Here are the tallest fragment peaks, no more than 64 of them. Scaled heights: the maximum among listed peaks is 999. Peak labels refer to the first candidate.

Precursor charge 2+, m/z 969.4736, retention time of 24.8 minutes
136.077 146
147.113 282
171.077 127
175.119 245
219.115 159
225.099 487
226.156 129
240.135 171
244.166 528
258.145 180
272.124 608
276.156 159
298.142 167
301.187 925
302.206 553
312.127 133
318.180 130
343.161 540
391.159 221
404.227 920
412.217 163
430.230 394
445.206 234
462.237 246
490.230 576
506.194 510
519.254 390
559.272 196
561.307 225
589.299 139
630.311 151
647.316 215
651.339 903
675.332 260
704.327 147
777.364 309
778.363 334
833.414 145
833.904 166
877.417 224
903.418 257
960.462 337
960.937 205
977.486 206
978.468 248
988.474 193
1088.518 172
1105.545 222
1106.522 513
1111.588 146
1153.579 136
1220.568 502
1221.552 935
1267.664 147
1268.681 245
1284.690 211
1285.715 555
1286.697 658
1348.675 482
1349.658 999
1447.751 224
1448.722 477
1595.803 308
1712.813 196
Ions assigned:
  175.119 y1 +R
  404.227 y4 +TAG
  519.254 y5 +N(deam)
  647.316 y6 +Q
  778.363 y7 +M
  877.417 y8 +V
  978.468 y9 +T
  1106.522 y10 +Q
  1221.552 y11 +D
  1349.658 y12 +K
  675.332 y12^2
  1448.722 y13 +V
  1595.803 y14 +F
  833.904 y15^2 +A
  272.124 b3 +GDV
  343.161 b4 +A
  490.230 b5 +F
  589.299 b6 +V
  960.462 b9 +KDQ
  1088.518 y10-H2O
  462.237 a5
  561.307 a6
  219.115 int(AF)
  318.180 int(VAF)
Interpretation: GDVAFVKDQTVMQN(deam)TAGR
Match confidence: near certain, 98%
Runners-up: nothing close
Modified residues: deamidation on N14
Elemental formula: C81H132N24O29S
Explained intensity: 44%

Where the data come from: Sample source (organism): Ursus arctos arctos. Sample conditions: material: blood plasma (EDTA); extract: 50K MWCO filter permeate. Digestion: trypsin. Tandem mass spectra were obtained on Q Exactive HF by means of HCD fragmentation.